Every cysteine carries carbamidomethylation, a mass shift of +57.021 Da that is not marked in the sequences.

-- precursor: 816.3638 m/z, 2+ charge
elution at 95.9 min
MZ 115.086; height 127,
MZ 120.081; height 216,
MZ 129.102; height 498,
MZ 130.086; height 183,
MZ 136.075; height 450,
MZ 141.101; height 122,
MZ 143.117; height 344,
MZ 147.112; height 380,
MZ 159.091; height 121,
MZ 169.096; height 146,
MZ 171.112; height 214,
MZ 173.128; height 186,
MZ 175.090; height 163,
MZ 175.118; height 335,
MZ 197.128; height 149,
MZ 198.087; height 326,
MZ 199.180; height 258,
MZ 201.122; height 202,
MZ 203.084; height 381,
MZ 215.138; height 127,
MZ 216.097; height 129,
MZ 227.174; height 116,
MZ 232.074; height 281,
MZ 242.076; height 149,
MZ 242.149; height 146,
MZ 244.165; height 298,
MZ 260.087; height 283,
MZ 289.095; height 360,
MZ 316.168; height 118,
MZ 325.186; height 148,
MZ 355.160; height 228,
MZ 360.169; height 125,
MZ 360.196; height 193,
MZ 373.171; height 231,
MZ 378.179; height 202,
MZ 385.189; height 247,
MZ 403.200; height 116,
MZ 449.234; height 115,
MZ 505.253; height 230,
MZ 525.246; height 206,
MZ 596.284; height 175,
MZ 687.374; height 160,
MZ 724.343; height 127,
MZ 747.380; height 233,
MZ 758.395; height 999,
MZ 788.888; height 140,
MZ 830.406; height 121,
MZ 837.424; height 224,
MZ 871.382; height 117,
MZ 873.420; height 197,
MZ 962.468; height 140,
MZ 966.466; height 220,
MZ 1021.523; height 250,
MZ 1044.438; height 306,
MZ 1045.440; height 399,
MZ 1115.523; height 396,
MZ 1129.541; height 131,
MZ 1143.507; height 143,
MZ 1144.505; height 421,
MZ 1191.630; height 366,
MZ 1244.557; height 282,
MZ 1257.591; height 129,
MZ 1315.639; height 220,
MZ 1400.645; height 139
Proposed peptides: {"ACGVDYELQAFCAK": "99%"}
Mass error: +0.7 ppm | Share of listed intensity explained: 29% | Organism: Sparus aurata | Observed mass: 1630.713 Da | Residues whose order the peaks leave open: A1-C2, D5-Y6, C12-A13
Annotation: immonium F 120.08, y_1-H2O 129.10, y_1-NH3 130.09, immonium Y 136.08, y_1 147.11, y_2-NH3 201.12, b_2 232.07, b_3 289.10, y_3-H2O 360.17, y_3 378.18, y_4 525.25, y_5 596.28, y_6 724.34, y_7 837.42, y_8 966.47, y_10 1244.56, y_12 1400.65

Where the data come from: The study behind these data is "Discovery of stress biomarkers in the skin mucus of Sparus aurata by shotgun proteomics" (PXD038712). Organism: Sparus aurata. Recorded for this sample: material: skin mucus; treatment: hypoxia. The protease here was trypsin. Spectra from Q Exactive.